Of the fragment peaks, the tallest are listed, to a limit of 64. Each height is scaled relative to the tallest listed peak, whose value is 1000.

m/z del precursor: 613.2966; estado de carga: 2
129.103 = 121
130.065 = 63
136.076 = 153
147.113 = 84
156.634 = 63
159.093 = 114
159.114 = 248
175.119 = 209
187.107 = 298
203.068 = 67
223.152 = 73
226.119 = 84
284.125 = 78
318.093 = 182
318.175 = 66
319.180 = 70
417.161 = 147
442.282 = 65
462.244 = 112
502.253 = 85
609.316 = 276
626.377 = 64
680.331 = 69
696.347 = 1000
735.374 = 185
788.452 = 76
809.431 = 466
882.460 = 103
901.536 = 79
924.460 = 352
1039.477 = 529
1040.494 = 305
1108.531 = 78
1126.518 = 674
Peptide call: VSDDISFTWR (99%)
Modified residues: none | Formula: C55H80N14O18 | Calculated mass: 1224.5775 Da | Mass error: +0.9 ppm | Intensity explained: 72% | Backbone bonds with an ion: 8 of 9 | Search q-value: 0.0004 | Termini: one end was not made by the enzyme | Stretches of unproven order: T8-W9
Annotation:
| m/z | ion |
|---|---|
| 175.119 | y1+ |
| 462.244 | y3+ |
| 609.316 | y4+ |
| 696.347 | y5+ |
| 809.431 | y6+ |
| 924.460 | y7+ |
| 1039.477 | y8+ |
| 1126.518 | y9+ |
| 187.107 | b2+ |
| 417.161 | b4+ |
| 284.125 | b3-H2O+ |
| 159.114 | a2+ |
| 203.068 | SD internal |
| 318.093 | SDD internal |
| 159.093 | imm. W |

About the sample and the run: Derived from Mus musculus. Proteolysis was carried out with trypsin. MS2 spectra: HCD, acquired on Orbitrap Exploris 480.